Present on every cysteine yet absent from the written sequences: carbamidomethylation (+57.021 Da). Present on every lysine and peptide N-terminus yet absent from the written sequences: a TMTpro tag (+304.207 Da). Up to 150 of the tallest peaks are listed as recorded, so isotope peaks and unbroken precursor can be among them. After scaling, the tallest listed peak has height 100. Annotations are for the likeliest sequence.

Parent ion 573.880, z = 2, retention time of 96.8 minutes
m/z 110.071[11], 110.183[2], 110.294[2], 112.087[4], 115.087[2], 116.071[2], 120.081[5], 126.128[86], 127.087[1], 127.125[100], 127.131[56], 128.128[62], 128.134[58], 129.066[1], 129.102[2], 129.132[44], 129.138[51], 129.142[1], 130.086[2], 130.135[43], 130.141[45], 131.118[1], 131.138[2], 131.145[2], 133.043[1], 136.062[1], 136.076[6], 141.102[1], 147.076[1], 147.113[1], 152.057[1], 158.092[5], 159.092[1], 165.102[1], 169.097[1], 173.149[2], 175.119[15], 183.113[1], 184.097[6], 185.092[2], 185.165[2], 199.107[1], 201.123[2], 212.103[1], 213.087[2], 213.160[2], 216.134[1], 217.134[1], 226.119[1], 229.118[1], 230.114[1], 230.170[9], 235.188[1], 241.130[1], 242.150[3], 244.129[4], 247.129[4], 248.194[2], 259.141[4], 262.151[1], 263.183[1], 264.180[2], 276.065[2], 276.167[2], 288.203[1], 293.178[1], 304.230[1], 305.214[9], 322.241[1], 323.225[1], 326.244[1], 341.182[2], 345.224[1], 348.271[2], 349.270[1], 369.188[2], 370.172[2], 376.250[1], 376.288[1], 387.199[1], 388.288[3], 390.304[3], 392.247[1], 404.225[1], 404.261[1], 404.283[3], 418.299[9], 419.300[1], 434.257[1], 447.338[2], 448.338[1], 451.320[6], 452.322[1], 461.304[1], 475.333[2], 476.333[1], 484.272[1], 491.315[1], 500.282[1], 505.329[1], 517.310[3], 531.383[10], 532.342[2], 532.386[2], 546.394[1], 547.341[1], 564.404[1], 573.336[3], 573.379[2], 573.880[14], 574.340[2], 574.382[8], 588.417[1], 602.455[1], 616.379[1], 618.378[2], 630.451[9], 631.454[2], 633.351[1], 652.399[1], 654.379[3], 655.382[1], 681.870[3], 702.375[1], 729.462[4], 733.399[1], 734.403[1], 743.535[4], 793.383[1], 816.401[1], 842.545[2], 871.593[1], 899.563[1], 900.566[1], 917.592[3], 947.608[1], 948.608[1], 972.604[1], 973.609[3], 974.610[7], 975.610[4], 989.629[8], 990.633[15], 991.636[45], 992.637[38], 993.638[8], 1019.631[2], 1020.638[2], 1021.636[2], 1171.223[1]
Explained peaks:
  112.087 imm. R-NH3
  126.128 tag reporter
  127.125 tag reporter
  127.131 tag reporter
  128.128 tag reporter
  128.134 tag reporter
  129.132 tag reporter
  129.138 tag reporter
  129.142 tag reporter
  130.135 tag reporter
  130.141 tag reporter
  131.138 tag reporter
  131.145 tag reporter
  158.092 y1-NH3
  175.119 y1
  259.141 y2-NH3
  276.167 y2
  305.214 whole tag
  326.244 internal-LVL
  387.199 y3-NH3
  390.304 a1
  404.225 y3
  418.299 b1
  419.300 b1 iso1
  500.282 y4-NH3
  517.310 y4
  531.383 b2
  532.386 b2 iso1
  573.880 parent 2+
  574.382 parent 2+ iso1
  602.455 a3
  616.379 y5
  630.451 b3
  631.454 b3 iso1
  729.462 y6
  743.535 b4
  871.593 b5
Potential peptides:
#1 LLVLQTR [99%]
PTMs: only the fixed ones | Chemical formula: C46[13C]7H96N12[15N]2O13 | Calculated monoisotopic mass: 1145.7457 Da | Explained intensity: 68% | Backbone bonds with an ion: 6 of 6 | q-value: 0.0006 | Source protein: A-kinase anchor protein 9 (AKAP9, Q99996) | Protein positions: 1270-1276 | Taxon: Homo sapiens | Measured neutral mass: 1145.745 Da

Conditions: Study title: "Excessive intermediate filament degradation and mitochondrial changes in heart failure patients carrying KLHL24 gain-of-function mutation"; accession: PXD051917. The sample derives from Homo sapiens. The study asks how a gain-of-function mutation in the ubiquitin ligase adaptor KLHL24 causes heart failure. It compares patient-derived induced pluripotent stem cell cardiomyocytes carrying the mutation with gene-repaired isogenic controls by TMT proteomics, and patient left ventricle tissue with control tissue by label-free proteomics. The proteins had been digested by trypsin. Spectra were acquired by HCD fragmentation; the instrument was Orbitrap Exploris 480.